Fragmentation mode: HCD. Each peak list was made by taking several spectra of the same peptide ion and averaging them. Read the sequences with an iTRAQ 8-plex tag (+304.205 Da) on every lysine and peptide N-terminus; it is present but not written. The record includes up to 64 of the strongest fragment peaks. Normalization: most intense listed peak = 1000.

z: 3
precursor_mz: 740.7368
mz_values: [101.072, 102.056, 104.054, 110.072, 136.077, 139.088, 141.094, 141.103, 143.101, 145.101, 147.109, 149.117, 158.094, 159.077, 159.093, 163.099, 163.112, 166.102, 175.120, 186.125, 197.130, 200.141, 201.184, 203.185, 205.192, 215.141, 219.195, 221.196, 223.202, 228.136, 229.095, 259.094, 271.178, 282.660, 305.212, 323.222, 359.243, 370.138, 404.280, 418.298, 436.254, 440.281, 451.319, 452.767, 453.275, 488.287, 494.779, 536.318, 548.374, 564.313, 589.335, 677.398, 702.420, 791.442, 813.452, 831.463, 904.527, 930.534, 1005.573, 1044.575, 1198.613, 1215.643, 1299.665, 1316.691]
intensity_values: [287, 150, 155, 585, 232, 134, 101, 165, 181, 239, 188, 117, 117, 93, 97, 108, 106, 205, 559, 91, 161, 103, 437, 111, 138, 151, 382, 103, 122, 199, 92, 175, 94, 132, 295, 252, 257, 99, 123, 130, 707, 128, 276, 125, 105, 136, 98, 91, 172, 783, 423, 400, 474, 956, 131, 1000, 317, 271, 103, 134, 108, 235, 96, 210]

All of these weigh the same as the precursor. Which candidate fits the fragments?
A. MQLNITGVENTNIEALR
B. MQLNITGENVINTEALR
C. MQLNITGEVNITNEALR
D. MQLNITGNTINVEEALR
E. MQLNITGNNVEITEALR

E
Compare the matched b and y ions: 12 for A, 12 for B, 12 for C, 12 for D and 16 for E.

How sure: very high, 99%
Peak annotations: [(101.072, "imm. Q"), (102.056, "imm. E"), (104.054, "imm. M"), (158.094, "y1-17"), (159.077, "internal TG"), (175.120, "y1"), (197.130, "internal IT-18"), (200.141, "internal LN-28"), (215.141, "internal IT"), (228.136, "internal LN"), (229.095, "internal NN"), (271.178, "y2-17"), (305.212, "whole tag"), (359.243, "y3"), (436.254, "b1"), (488.287, "y4"), (536.318, "a2"), (564.313, "b2"), (589.335, "y5"), (677.398, "b3"), (702.420, "y6"), (791.442, "b4"), (813.452, "y7-18"), (831.463, "y7"), (904.527, "b5"), (930.534, "y8"), (1005.573, "b6"), (1044.575, "y9"), (1198.613, "y11-17"), (1215.643, "y11"), (1299.665, "y12-17"), (1316.691, "y12")]